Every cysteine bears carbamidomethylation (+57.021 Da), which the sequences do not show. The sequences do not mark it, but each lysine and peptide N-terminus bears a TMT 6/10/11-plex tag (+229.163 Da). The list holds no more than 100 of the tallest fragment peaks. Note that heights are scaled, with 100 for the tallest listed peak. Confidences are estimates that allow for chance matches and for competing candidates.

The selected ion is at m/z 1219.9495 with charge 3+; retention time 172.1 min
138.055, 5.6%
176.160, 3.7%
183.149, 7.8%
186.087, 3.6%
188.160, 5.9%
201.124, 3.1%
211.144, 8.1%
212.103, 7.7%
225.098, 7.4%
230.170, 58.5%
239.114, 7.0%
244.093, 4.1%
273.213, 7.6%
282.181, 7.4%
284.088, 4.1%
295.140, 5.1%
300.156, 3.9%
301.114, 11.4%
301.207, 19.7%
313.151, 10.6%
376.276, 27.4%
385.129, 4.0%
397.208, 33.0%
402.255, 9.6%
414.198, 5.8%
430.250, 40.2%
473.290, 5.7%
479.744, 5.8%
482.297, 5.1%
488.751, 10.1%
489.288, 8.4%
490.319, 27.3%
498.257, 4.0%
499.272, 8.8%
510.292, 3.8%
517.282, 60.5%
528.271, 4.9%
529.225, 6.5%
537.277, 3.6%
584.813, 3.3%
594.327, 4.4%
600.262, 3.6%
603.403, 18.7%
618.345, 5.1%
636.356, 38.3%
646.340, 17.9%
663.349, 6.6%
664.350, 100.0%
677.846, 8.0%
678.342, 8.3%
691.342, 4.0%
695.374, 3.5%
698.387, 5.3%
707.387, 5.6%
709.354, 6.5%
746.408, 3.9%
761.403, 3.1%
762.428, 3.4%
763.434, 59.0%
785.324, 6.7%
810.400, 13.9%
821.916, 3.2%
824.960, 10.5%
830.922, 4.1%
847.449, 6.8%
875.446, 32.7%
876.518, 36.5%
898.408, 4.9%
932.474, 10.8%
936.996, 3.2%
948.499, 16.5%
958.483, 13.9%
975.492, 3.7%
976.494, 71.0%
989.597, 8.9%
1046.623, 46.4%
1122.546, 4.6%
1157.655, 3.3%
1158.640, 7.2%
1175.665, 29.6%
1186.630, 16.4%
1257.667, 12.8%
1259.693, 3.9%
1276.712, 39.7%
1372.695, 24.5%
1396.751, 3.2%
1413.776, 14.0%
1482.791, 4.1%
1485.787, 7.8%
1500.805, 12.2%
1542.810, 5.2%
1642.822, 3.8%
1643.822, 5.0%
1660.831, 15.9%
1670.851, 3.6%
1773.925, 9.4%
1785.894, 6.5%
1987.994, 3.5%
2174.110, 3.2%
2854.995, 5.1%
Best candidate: AESFPNTPLADLGQDVICSHTEGLICLNK
Probability: 0.90
PTMs: only the fixed ones; Matched intensity: 86%; Bonds covered: 27 of 28; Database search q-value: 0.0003; Protein: Mucin-5AC (MUC5AC, P98088); Organism: Homo sapiens; Stretches of unproven order: P8-L9
Fragment annotation: {"183.149": "internal-PL-CO", "186.087": "internal-GQ", "211.144": "internal-PL", "212.103": "internal-PN", "225.098": "internal-SH", "230.170": "intact tag", "239.114": "internal-HT", "244.093": "internal-QD", "273.213": "a1", "282.181": "internal-PLA", "295.140": "internal-PNT-H2O", "300.156": "internal-LAD", "301.114": "internal-GQD", "301.207": "b1", "313.151": "internal-PNT", "376.276": "y1", "385.129": "internal-CSH", "397.208": "internal-PLAD", "402.255": "a2", "414.198": "internal-DLGQ", "430.250": "b2", "473.290": "y2-NH3", "489.288": "a3", "490.319": "y2", "499.272": "b3-H2O", "510.292": "internal-PLADL", "517.282": "b3", "594.327": "internal-PNTPLA", "603.403": "y3", "636.356": "a4", "646.340": "b4-H2O", "664.350": "b4", "698.387": "y10-H2O^2", "707.387": "y10^2", "746.408": "y4-NH3", "761.403": "b5", "763.434": "y4", "821.916": "y12-H2O^2", "830.922": "y12^2", "847.449": "a6", "875.446": "b6", "876.518": "y5", "936.996": "y14^2", "948.499": "a7", "958.483": "b7-H2O", "976.494": "b7", "989.597": "y6", "1046.623": "y7", "1157.655": "y8-H2O", "1158.640": "y8-NH3", "1175.665": "y8", "1186.630": "b9", "1257.667": "b10", "1259.693": "y9-NH3", "1276.712": "y9", "1372.695": "b11", "1396.751": "y10-NH3", "1413.776": "y10", "1482.791": "y11-H2O", "1485.787": "b12", "1500.805": "y11", "1542.810": "b13", "1642.822": "y12-H2O", "1643.822": "y12-NH3", "1660.831": "y12", "1670.851": "b14", "1773.925": "y13", "1785.894": "b15"}

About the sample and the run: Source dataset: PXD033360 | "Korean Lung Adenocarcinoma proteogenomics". Organism of origin: Homo sapiens. Recorded for this sample: material: lung tissue; clinical group: never-smoker lung adenocarcinoma without EGFR or ALK alteration; extract: tryptic peptides, high-pH reversed-phase fraction, global proteome; fraction: 20. Digest: trypsin. Acquisition details: instrument Q Exactive, fragmentation HCD.